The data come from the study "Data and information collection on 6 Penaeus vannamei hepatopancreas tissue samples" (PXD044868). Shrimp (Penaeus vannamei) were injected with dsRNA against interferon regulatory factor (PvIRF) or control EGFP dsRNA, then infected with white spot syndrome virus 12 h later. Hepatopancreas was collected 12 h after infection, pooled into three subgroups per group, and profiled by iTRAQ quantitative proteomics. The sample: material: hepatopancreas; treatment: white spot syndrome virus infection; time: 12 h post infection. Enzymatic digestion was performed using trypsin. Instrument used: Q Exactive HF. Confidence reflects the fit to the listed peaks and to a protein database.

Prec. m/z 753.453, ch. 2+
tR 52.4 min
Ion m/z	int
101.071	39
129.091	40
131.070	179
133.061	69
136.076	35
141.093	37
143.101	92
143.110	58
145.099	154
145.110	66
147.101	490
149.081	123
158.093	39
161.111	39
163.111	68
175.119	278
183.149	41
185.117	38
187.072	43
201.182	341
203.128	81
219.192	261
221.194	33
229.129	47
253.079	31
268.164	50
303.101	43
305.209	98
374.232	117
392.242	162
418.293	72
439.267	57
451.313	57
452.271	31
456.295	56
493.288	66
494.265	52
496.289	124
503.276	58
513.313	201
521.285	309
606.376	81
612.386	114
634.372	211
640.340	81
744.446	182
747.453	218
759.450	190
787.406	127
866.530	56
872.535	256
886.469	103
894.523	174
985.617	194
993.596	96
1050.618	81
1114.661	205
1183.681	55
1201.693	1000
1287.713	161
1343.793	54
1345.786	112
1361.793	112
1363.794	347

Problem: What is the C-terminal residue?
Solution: That is arginine (R).

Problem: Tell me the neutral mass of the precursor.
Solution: Taking the proton mass 1.00728 off the m/z and then multiplying by 2 gives 1504.891 Da.

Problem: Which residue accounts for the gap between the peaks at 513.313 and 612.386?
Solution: Difference 99.073, in line with valine (V) (residue mass 99.068).

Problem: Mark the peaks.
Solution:
| m/z | ion |
|---|---|
| 158.093 | y1-NH3 |
| 175.119 | y1 |
| 229.129 | y2-NH3 |
| 268.164 | int. GPL |
| 392.242 | b1 |
| 439.267 | y4-NH3 |
| 456.295 | y4 |
| 493.288 | a2 |
| 496.289 | y5-NH3 |
| 503.276 | b2-H2O |
| 513.313 | y5 |
| 521.285 | b2 |
| 606.376 | a3 |
| 612.386 | y6 |
| 634.372 | b3 |
| 744.446 | prec-H2O 2+ |
| 747.453 | b4 |
| 759.450 | y7 |
| 866.530 | a5 |
| 872.535 | y8 |
| 894.523 | b5 |
| 985.617 | y9 |
| 993.596 | b6 |
| 1050.618 | b7 |
| 1114.661 | y10 |

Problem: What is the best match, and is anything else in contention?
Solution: {"[iTRAQ8plex]-SEILFVGPLAR": "very high, 99%"}

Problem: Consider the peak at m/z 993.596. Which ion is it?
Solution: The annotation at m/z 993.596 is b6, which stands for the first 6 residues (SEILFV), charge 1+.